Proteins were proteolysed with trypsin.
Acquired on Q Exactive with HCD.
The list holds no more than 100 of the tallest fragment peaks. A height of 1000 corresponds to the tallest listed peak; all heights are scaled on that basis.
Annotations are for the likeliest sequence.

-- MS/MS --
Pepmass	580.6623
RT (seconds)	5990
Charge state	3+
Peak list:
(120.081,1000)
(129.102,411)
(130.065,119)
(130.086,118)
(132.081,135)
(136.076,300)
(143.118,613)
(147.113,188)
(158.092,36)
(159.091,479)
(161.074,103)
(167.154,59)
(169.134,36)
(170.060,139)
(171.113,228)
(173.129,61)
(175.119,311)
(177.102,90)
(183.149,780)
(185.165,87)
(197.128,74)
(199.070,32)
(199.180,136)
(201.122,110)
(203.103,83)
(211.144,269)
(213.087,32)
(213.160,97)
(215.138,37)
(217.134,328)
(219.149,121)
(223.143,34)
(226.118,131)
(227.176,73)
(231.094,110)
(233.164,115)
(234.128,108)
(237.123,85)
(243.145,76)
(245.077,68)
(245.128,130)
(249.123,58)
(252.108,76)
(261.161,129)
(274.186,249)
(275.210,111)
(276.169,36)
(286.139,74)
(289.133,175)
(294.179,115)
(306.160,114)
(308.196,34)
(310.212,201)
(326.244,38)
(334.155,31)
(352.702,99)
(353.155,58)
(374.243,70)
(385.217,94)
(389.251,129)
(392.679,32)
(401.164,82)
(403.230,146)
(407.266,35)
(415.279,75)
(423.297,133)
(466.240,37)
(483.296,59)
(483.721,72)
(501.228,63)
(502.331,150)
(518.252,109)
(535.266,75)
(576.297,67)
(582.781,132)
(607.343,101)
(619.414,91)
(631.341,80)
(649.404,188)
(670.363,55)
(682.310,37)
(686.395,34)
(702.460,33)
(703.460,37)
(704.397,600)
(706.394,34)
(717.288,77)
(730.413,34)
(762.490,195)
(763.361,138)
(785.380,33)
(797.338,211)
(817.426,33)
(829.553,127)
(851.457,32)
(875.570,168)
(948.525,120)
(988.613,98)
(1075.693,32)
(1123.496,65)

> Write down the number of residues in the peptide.
14 amino acid residues.

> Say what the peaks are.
{"y1 +K": 147.113, "y2 +K": 275.210, "y3 +N": 389.251, "y4 +L": 502.331, "y5 +F": 649.404, "y6 +L": 762.490, "y7 +I": 875.570, "y9 +SI": 1075.693, "b2 +WF": 334.155, "y1-H2O": 129.102, "y1-NH3": 130.086, "a2": 306.160, "internal-ILF": 374.243, "Imm-F": 120.081, "Imm-W": 159.091}

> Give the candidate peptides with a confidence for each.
{"WFTETSIILFLNKK": "99%"}

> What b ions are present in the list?
b2.

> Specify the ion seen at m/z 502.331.
The peak at m/z 502.331 is y4: the last 4 residues (LNKK), charge 1+.